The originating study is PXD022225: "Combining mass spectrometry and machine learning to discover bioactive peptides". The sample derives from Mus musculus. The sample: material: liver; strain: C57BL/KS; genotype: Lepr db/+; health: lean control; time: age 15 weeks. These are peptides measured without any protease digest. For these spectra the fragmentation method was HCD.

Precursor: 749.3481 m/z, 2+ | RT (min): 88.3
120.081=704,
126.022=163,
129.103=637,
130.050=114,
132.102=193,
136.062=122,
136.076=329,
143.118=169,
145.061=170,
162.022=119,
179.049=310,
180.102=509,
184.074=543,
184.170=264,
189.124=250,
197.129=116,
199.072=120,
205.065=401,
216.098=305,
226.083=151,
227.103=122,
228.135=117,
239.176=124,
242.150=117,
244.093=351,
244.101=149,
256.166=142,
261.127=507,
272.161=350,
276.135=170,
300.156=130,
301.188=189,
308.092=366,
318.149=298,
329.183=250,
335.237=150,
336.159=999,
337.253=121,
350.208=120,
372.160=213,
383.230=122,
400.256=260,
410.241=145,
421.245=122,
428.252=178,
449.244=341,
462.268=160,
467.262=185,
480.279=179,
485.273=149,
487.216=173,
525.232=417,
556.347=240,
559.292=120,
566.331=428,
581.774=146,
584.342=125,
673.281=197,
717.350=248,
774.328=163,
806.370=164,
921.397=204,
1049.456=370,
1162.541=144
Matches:
  NEKDGETFQLM[Oxidation]GL	0.99
Monoisotopic mass: 1496.6817 Da; Error: -0.0 ppm; Intensity explained: 38%; Cleavages seen: 9 of 12; Observed mass: 1496.682 Da
Assignments:
imm. F 120.081
y1+ 132.102
y2+ 189.124
a2+ 216.098
b2-H2O+ 226.083
b2+ 244.093
y3-CH4SO+ 272.161
y3-H2O+ 318.149
y3+ 336.159
y4+ 449.244
b4+ 487.216
b9++ 525.232
b10++ 581.774
b6+ 673.281
prec-CH4SO++ 717.350
b7+ 774.328
b8+ 921.397
b9+ 1049.456
b10+ 1162.541